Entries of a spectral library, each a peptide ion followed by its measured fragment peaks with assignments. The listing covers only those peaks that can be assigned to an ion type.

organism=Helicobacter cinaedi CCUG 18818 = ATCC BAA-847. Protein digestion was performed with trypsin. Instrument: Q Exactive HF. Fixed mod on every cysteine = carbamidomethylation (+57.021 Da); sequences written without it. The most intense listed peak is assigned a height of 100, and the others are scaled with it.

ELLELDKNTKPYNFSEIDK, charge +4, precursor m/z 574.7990
> 102.055[16] <a1>
> 120.081[100] <imm(F)>
> 129.102[82] <y1-H2O>
> 130.086[23] <y1-NH3>
> 136.076[20] <imm(Y)>
> 147.113[41] <y1>
> 189.087[6] <internal SE-CO>
> 215.139[94] <a2>
> 217.080[15] <internal SE>
> 225.123[19] <b2-H2O>
> 230.150[6] <internal TK>
> 233.128[21] <internal PY-CO>
> 243.134[58] <b2>
> 244.130[21] <y2-H2O>
> 261.123[9] <internal PY>
> 262.141[62] <y2>
> 338.207[28] <b3-H2O>
> 340.151[9] <internal ELD-H2O>
> 357.215[7] <y3-H2O>
> 358.164[8] <internal ELD>
> 375.167[18] <internal PYN>
> 375.224[29] <y3>
> 467.251[16] <b4-H2O>
> 471.253[7] <internal LDKN>
> 486.255[21] <y4-H2O>
> 504.268[28] <y4>
> 556.764[15] <y9++>
> 591.299[64] <y5>
> 604.640[9] <y15+++>
> 685.356[10] <y17+++>
> 719.351[7] <y12-H2O++>
> 728.360[8] <y12++>
> 728.858[9] <y12++ isotope>
> 738.371[26] <y6>
> 770.906[8] <b13-H2O++>
> 792.408[7] <y13++>
> 849.920[9] <y14++>
> 850.416[11] <y14++ isotope>
> 852.407[23] <y7>
> 906.460[6] <y15++>
> 961.481[6] <b16++>
> 1015.474[11] <y8>
> 1038.537[6] <b9-H2O>
> 1095.508[7] <y9-NH3>
> 1112.526[44] <y9>
Confidence: very high, 99%